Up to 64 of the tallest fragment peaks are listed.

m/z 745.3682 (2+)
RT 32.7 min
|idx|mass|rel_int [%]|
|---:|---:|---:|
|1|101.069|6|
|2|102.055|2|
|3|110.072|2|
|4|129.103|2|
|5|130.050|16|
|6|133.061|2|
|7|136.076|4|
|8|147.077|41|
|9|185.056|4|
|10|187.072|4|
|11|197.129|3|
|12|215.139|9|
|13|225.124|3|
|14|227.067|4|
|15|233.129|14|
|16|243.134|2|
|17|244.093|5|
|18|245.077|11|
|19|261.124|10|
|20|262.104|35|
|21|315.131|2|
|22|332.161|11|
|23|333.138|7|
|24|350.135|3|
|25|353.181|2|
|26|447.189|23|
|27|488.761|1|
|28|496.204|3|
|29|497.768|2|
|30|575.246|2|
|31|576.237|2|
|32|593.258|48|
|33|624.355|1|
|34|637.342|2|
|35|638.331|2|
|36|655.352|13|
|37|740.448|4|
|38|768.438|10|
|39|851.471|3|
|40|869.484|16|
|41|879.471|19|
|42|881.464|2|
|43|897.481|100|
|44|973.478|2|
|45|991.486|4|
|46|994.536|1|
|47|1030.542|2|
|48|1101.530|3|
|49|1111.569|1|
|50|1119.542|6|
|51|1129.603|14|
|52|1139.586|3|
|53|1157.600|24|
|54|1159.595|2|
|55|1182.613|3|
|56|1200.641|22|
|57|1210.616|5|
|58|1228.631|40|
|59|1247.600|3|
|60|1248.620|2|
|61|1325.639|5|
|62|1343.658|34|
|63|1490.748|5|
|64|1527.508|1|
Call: ELQQRLEPYADQ [near certain, 99%]
Modified residues: none
Calculated mass: 1488.7209 Da
Matched intensity: 92%
Bonds covered: 10 of 11
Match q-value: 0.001
Measured neutral mass: 1488.722 Da
Matched peaks: 897.481 b7, 593.258 y5, 147.077 y1, 1228.631 b10, 262.104 y2, 1343.658 b11, 1157.600 b9, 447.189 int. PYAD, 1200.641 a10, 879.471 b7-18, 130.050 y1-17, 869.484 a7, 233.129 int. PY-28, 1129.603 a9, 655.352 b5, 332.161 int. PYA, 245.077 y2-17, 768.438 b6, 261.124 int. PY, 215.139 a2, 333.138 y3, 1119.542 y9, 244.093 y2-18, 1210.616 b10-18, 1325.639 b11-18, 991.486 y8, 136.076 imm. Y, 187.072 int. AD, 1101.530 y9-18, 350.135 int. YAD, 1139.586 b9-18, 225.124 b2-18, 496.204 y4, 1247.600 y10, 315.131 y3-18, 575.246 y5-18, 576.237 y5-17, 973.478 y8-18, 353.181 b3-18, 102.055 a1, 497.768 b8(2+), 637.342 b5-18, 638.331 b5-17, 243.134 b2, 488.761 b8-18(2+), 994.536 b8

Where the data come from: Material from Homo sapiens was analysed. Serum extracted with two acetonitrile-based methods (low molecular weight proteomics with trypsin digestion; endogenous peptidomics); untargeted LC-MS/MS on Q Exactive, label free, analysed with PEAKS. Recorded for this sample: material: serum. No protease step here; the peptides were measured undigested. Spectrometer: Q Exactive.